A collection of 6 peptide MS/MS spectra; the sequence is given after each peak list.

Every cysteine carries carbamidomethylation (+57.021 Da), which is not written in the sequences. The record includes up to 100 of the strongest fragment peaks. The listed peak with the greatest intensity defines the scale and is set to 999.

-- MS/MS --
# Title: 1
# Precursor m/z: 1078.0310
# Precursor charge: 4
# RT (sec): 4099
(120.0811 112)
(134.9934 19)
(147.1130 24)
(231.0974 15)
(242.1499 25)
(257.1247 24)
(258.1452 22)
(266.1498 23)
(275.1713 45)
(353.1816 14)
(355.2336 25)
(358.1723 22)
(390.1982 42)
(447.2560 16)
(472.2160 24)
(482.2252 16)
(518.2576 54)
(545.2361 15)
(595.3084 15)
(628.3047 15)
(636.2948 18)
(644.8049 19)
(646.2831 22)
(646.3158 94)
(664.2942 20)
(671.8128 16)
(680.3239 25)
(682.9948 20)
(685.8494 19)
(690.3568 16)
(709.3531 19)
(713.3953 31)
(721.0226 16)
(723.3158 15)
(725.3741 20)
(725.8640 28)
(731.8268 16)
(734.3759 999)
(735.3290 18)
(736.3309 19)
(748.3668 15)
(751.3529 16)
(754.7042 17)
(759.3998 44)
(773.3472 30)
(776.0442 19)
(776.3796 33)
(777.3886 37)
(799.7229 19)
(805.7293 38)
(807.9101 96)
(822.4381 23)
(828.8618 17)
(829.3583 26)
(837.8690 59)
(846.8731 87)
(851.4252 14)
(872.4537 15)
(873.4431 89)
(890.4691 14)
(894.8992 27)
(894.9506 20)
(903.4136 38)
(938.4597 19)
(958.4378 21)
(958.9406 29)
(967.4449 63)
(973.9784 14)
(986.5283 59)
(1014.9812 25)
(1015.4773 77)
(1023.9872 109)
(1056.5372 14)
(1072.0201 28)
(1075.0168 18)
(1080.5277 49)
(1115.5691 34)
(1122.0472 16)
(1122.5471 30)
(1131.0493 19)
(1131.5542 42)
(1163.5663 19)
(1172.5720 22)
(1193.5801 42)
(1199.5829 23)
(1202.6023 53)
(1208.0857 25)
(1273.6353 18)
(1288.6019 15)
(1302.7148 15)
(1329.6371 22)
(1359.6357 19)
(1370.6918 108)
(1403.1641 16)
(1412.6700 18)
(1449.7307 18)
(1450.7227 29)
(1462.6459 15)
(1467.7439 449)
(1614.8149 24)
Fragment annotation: y1 (147.1130), y2 (275.1713), y3 (390.1982), y4 (518.2576), y5 (646.3158), y6 (759.3998), y7 (873.4431), y8 (986.5283), y9 (1115.5691), y10 (1202.6023), y11 (1273.6353), y12 (1370.6918), y12 2+ (685.8494), y13 (1467.7439), y13 2+ (734.3759), y14 (1614.8149), y14 2+ (807.9101), y15 2+ (851.4252), y16 2+ (894.9506), y17 2+ (938.4597), y18 2+ (973.9784), y20 2+ (1075.0168), b18 3+ (721.0226), b19 2+ (1131.5542), b19 3+ (754.7042), y2-NH3 (258.1452), y5-H2O (628.3047), y13-H2O (1449.7307), y13-NH3 (1450.7227), y13-H2O 2+ (725.3741), y13-NH3 2+ (725.8640), b16-H2O 2+ (958.9406), b18-H2O 2+ (1072.0201), b19-H2O 2+ (1122.5471), b25-H2O 2+ (1412.6700), int(TE) (231.0974), int(IQ) (242.1499), int(QQ) (257.1247), int(PPA) (266.1498), int(PPAS) (353.1816), int(IQL) (355.2336), int(PPASE) (482.2252), int(PPASEL) (595.3084), imm F (120.0811)
Ranking:
* CVRIKTESEEACTEIQLLTTASSSFPPASELNLQQDQK (99%)
Elemental formula: C181H298N50O67S2

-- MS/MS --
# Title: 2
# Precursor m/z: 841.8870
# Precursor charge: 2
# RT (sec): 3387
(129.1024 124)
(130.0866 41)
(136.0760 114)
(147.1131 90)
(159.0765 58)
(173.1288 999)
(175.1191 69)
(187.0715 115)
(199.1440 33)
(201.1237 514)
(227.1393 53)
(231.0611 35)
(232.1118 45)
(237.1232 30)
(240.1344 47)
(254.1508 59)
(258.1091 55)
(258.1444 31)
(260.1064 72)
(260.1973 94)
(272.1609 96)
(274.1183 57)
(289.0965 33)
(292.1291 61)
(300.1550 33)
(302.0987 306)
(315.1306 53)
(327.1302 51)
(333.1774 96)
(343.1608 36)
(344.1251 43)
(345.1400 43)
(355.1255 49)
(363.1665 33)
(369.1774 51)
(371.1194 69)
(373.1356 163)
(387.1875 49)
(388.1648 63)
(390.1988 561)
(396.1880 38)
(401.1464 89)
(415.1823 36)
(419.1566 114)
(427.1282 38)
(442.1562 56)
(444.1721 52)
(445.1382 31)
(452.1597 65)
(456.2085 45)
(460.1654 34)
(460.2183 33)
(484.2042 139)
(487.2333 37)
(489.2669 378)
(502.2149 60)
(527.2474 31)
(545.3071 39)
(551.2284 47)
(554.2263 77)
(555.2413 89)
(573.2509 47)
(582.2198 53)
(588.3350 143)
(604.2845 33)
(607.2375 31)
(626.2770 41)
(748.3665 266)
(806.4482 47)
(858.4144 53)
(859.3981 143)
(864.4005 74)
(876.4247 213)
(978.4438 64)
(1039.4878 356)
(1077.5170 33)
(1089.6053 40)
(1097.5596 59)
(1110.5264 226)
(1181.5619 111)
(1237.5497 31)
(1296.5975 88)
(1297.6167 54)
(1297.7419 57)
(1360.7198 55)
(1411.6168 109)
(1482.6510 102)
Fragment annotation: y1 (147.1131), y3 (333.1774), y4 (390.1988), y5 (489.2669), y6 (588.3350), y7 (748.3665), y8 (876.4247), y9 (1039.4878), y10 (1110.5264), y11 (1181.5619), y12 (1296.5975), y13 (1411.6168), y14 (1482.6510), b2 (201.1237), b3 (272.1609), b4 (387.1875), b5 (502.2149), b6 (573.2509), y1-H2O (129.1024), y1-NH3 (130.0866), y2-H2O (258.1444), y8-H2O (858.4144), y8-NH3 (859.3981), b3-H2O (254.1508), b4-H2O (369.1774), b5-H2O (484.2042), b6-H2O (555.2413), b7-H2O (626.2770), a2 (173.1288), int(AD-CO) (159.0765), int(AD) (187.0715), int(VV) (199.1440), int(DD) (231.0611), int(CV-CO) (232.1118), int(DAA) (258.1091), int(CV) (260.1064), int(QC) (289.0965), int(YQ) (292.1291), int(LAD) (300.1550), int(ADD) (302.0987), int(VGGE) (343.1608), int(AYQ) (363.1665), int(ADDA) (373.1356), int(QCV) (388.1648), int(LADD) (415.1823), int(YQC) (452.1597), int(QCVV) (487.2333), int(YQCV) (551.2284), imm Y (136.0760)
Ranking:
* SLADDAAYQCVVGGEK (99%)
Elemental formula: C70H111N19O27S

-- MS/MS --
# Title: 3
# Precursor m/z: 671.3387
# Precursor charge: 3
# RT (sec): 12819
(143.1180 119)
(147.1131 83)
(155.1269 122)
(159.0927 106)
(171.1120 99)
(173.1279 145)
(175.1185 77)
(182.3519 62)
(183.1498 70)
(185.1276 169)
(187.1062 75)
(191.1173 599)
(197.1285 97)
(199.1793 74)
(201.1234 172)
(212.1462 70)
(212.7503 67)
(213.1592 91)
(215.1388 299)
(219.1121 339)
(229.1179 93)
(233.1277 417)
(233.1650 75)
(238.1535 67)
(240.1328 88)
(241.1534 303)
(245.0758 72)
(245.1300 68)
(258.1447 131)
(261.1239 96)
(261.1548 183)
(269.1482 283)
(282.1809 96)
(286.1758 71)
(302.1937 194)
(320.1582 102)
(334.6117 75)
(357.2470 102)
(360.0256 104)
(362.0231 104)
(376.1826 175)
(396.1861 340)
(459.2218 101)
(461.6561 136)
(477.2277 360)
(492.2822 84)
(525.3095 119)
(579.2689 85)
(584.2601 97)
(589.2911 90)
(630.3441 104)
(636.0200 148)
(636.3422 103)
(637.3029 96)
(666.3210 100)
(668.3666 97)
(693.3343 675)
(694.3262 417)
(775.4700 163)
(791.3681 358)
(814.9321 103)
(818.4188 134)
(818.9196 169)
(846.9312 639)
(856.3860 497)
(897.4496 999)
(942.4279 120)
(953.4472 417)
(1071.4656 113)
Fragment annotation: y1 (147.1131), y3 (261.1548), y4 (376.1826), y6 (637.3029), y7 (694.3262), y8 (791.3681), y8 2+ (396.1861), y15 2+ (818.4188), y16 2+ (846.9312), y17 2+ (897.4496), b2 (219.1121), b3 (320.1582), b15 2+ (818.9196), y2-NH3 (187.1062), a2 (191.1173)
Ranking:
* AFTGPLRPFFSPGFNDGGK (99%)
Elemental formula: C95H134N24O25

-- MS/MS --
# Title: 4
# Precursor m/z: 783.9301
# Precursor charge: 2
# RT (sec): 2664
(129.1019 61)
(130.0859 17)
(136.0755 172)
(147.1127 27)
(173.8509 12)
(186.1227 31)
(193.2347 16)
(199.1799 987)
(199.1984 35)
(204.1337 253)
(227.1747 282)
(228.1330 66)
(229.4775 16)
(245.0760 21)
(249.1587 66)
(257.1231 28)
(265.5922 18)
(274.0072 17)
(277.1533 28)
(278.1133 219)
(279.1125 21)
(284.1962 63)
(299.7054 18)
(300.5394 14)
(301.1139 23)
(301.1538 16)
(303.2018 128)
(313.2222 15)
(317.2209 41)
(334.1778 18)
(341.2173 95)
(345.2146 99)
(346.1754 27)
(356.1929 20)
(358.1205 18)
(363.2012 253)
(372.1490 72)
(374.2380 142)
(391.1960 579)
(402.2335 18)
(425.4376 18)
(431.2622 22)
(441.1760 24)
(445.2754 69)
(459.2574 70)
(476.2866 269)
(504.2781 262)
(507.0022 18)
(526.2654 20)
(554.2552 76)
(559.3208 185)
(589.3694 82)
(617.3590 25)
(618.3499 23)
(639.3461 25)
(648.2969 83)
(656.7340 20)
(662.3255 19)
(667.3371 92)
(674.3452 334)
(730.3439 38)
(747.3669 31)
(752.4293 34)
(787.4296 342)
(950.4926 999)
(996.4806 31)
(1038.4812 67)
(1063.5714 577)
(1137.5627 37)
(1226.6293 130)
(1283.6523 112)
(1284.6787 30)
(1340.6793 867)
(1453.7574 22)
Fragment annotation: y1 (147.1127), y2 (204.1337), y3 (303.2018), y4 (374.2380), y5 (445.2754), y6 (559.3208), y7 (674.3452), y8 (787.4296), y9 (950.4926), y10 (1063.5714), y11 (1226.6293), y12 (1283.6523), y13 (1340.6793), y14 (1453.7574), b2 (227.1747), b3 (284.1962), b4 (341.2173), b5 (504.2781), b6 (617.3590), y1-H2O (129.1019), y1-NH3 (130.0859), y2-H2O (186.1227), y13-NH3 2+ (662.3255), a2 (199.1799), a4 (313.2222), a5 (476.2866), a6 (589.3694), int(IGG) (228.1330), int(YI-CO) (249.1587), int(NAA) (257.1231), int(YI) (277.1533), int(GGY) (278.1133), int(DNA) (301.1139), int(GYI) (334.1778), int(NAAV) (356.1929), int(DNAA) (372.1490), int(IGGY) (391.1960), imm Y (136.0755)
Ranking:
* IIGGYIYLDNAAVGK (99%)
Elemental formula: C73H115N17O21

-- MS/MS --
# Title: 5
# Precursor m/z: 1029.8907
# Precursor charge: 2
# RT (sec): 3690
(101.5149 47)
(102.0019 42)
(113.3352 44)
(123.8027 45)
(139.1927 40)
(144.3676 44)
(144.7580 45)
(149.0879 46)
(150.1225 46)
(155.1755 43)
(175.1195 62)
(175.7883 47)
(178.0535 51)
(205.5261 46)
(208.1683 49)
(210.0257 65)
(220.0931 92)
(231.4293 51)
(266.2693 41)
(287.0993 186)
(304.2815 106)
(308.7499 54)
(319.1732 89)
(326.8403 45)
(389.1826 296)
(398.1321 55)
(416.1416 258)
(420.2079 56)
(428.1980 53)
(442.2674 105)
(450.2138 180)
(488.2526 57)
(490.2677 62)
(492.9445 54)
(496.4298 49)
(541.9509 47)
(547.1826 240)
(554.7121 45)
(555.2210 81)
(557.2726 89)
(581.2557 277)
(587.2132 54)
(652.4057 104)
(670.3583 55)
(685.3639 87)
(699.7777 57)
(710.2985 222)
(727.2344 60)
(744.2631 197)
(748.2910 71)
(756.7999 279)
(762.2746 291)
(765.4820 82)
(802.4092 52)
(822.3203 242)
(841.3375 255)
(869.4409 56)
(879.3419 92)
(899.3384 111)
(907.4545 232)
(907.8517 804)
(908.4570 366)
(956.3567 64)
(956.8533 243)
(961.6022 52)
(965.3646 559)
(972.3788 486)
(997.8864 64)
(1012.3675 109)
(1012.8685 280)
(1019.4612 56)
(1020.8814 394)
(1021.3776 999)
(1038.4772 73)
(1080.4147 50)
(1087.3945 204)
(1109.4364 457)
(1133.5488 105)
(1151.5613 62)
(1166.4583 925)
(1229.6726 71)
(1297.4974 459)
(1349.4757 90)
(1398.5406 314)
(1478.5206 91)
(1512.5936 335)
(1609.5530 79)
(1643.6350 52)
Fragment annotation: y1 (175.1195), y3 (319.1732), y4 (450.2138), y5 (581.2557), y6 (710.2985), y7 (841.3375), y8 (972.3788), y9 (1109.4364), y9 2+ (555.2210), y10 (1166.4583), y11 (1297.4974), y12 (1398.5406), y12 2+ (699.7777), y13 (1512.5936), y13 2+ (756.7999), y14 (1643.6350), y14 2+ (822.3203), y15 2+ (879.3419), y16 2+ (907.8517), b10 (1087.3945), b12 (1349.4757), b13 (1478.5206), b14 (1609.5530), y13-NH3 2+ (748.2910), y16-NH3 2+ (899.3384), y17-NH3 2+ (956.3567), precursor-H2O 2+ (1020.8814), precursor-NH3 2+ (1021.3776)
Ranking:
* [Carbamyl]-SNGNMNTMGHMMEMMGSR (99%)
Elemental formula: C76H127N27O28S6

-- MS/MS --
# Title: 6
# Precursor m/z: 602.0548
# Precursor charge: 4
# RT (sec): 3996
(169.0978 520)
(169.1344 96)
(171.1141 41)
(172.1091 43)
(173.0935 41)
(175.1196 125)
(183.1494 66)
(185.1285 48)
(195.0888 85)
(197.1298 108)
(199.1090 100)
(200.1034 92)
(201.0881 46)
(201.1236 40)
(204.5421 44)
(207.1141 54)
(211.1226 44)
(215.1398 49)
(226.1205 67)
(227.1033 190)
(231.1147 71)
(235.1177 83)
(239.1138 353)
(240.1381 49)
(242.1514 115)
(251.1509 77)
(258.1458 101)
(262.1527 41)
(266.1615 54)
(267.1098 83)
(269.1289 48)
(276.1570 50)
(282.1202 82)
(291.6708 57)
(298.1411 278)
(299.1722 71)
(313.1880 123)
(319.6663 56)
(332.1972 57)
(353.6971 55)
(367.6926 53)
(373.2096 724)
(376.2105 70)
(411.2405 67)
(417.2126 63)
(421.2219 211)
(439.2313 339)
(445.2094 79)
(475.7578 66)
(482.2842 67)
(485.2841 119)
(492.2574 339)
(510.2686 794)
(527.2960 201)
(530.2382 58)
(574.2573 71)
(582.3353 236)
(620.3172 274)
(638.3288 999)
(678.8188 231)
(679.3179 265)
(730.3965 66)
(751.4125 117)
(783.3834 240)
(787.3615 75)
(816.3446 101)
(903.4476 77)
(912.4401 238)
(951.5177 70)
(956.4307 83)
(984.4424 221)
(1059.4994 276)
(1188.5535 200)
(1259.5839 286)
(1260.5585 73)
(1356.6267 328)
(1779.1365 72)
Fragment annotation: y2 (276.1570), y3 (373.2096), y6 (783.3834), y8 (1059.4994), y9 (1188.5535), y10 (1259.5839), y11 (1356.6267), y11 2+ (678.8188), b2 (239.1138), b4 (439.2313), b5 (510.2686), b6 (638.3288), b6 2+ (319.6663), b7 (751.4125), b7 2+ (376.2105), b9 2+ (475.7578), y2-H2O (258.1458), b4-H2O (421.2219), b5-H2O (492.2574), b6-H2O (620.3172), b7-NH3 2+ (367.6926), a2 (211.1226), int(PA) (169.0978), int(VP-CO) (169.1344), int(AV) (171.1141), int(AQ-CO) (172.1091), int(AE-CO) (173.0935), int(LA) (185.1285), int(VP) (197.1298), int(PE-CO) (199.1090), int(AQ) (200.1034), int(AE) (201.0881), int(SL) (201.1236), int(PE) (227.1033), int(HP) (235.1177), int(QL) (242.1514), int(IH) (251.1509), int(PAE) (298.1411), int(QAV) (299.1722), int(LAQ) (313.1880), int(PAEF) (445.2094), int(PAEFE) (574.2573), y11 2+ isotope (679.3179)
Ranking:
* HTSLAQLQAVPAEFECIHPEK (99%)
Elemental formula: C106H165N29O33S

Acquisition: The sample analysed here came from Homo sapiens. These are HCD spectra.